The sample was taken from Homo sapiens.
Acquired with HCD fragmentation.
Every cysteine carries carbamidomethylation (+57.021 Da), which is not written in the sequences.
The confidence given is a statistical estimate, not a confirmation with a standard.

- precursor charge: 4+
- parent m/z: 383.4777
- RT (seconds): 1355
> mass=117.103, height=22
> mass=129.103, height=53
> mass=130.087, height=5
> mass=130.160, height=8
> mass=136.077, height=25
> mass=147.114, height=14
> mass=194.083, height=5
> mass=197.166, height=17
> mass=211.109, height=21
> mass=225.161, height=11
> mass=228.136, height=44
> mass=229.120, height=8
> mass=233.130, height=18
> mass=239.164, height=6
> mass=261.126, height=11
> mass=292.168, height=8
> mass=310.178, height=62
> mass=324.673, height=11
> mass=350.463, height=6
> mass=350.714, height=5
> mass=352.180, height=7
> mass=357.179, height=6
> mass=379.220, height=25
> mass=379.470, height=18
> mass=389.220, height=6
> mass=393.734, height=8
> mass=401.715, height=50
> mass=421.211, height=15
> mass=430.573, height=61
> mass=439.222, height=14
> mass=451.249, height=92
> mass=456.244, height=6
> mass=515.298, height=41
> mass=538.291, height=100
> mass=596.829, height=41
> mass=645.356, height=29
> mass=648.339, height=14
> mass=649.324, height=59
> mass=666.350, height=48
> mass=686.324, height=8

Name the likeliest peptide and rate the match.
KIPYKVVARREGD (prob. 99%)

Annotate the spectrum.
- y8(2+), 451.249
- y11(3+), 430.573
- y7(2+), 401.715
- y10(2+), 596.829
- y9(2+), 515.298
- y11(2+), 645.356
- parent-NH3(4+), 379.220
- imm Y, 136.077
- parent-NH3(4+) iso1, 379.470
- b2-NH3, 225.161
- y6-NH3, 686.324
- y6(2+), 352.180
- int. PYK, 389.220

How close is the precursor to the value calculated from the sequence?
The theoretical m/z is 383.4742, which gives an error of +9.1 ppm.

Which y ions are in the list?
y6, y7, y8, y9, y10 and y11.

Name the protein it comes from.
UDP-glucose 4-epimerase (GALE, Q14376), residues 291 to 303.

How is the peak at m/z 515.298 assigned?
The annotation at m/z 515.298 is y9(2+), which stands for the last 9 residues (KVVARREGD), charge 2+.